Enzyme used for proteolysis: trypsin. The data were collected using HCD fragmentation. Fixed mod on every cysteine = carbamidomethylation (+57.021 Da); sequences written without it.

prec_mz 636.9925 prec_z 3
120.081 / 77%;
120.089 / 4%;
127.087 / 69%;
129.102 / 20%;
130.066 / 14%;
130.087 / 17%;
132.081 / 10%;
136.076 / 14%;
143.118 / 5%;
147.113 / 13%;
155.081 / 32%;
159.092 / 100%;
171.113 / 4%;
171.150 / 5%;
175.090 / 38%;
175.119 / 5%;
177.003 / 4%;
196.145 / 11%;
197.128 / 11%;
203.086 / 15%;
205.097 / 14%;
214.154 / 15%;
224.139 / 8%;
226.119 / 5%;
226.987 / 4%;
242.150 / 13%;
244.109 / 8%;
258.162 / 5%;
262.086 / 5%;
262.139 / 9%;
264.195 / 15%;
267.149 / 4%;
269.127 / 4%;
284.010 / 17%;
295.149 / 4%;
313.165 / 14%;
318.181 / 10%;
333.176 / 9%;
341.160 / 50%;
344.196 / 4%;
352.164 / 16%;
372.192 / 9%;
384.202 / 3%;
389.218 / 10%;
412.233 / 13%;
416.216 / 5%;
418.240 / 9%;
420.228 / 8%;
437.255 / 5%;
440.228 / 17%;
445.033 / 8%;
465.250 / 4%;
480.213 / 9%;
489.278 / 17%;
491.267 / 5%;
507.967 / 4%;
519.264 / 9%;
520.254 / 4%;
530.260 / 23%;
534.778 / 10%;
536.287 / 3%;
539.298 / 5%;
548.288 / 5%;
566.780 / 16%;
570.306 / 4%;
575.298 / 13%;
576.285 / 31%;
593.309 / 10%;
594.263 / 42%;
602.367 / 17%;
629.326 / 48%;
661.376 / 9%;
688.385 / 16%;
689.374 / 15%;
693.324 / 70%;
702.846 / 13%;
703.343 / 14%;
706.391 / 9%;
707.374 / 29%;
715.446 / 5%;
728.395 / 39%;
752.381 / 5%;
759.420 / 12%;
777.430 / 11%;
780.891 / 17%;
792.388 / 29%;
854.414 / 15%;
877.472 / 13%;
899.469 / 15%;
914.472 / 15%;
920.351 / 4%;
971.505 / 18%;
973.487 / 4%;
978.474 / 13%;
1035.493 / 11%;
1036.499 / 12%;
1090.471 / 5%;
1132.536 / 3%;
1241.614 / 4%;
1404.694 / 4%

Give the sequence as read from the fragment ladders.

Taking the precursor at m/z 636.9925 with its charge of 3+, we get a neutral mass of 1907.956 Da.

From a start of water plus a proton (19.018), the y ions read from the C-terminal end:
y1 147.113: +128.095 = K
y2 262.139: +115.026 = D
y3 333.176: +71.037 = A
y4 480.213: +147.037 = M(+15.99)
y6 693.324: +213.111 = possibly G + R, or N + V
y7 792.388: +99.064 = V
y8 978.474: +186.086 = W
y9 1035.493: +57.019 = G
y10 1132.536: +97.043 = P
Gap between the last y ion and the whole peptide (MH+): 776.43 = a gap that this step does not resolve

b ladder (N-terminus first), start = proton (1.007):
b2 242.150: +241.143 = possibly L/I + Q
b3 389.218: +147.068 = F
b4 536.287: +147.069 = F
b5 593.309: +57.022 = G
b6 706.391: +113.082 = L/I
b7 777.430: +71.039 = A

From these steps alone: <241.143>FFGLAPGWV<213.111>M[+15.9949]ADK. Read L as L or I.

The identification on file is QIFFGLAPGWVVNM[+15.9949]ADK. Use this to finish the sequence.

Gap 241.143 -> QI (241.143)
Gap 213.111 -> VN (213.111)
Peptide mass: 1907.960 Da (calculated).

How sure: 0.99
Ion assignments:
120.081,imm(F)
127.087,internal PG-CO
129.102,y1-H2O
130.087,y1-NH3
143.118,internal GL-CO
147.113,y1
155.081,internal PG
159.092,imm(W)
171.113,internal GL
205.097,internal FG
214.154,a2
224.139,b2-H2O
226.119,internal APG
242.150,b2
244.109,internal GW
262.086,internal NM[+15.9949]
262.139,y2
318.181,internal FGL
333.176,y3
341.160,internal PGW
352.164,internal FFG
372.192,b3-NH3
389.218,b3
416.216,y4-CH4SO
440.228,internal PGWV
465.250,internal IFFG
480.213,y4
519.264,b4-NH3
530.260,y5-CH4SO
534.778,y10-CH4SO(2+)
536.287,b4
539.298,internal PGWVV
566.780,y10(2+)
575.298,b5-H2O
576.285,b5-NH3
593.309,b5
629.326,y6-CH4SO
688.385,b6-H2O
689.374,b6-NH3
693.324,y6
706.391,b6
728.395,y7-CH4SO
759.420,b7-H2O
777.430,b7
792.388,y7
914.472,b9-NH3
978.474,y8
1035.493,y9
1036.499,y9+i
1132.536,y10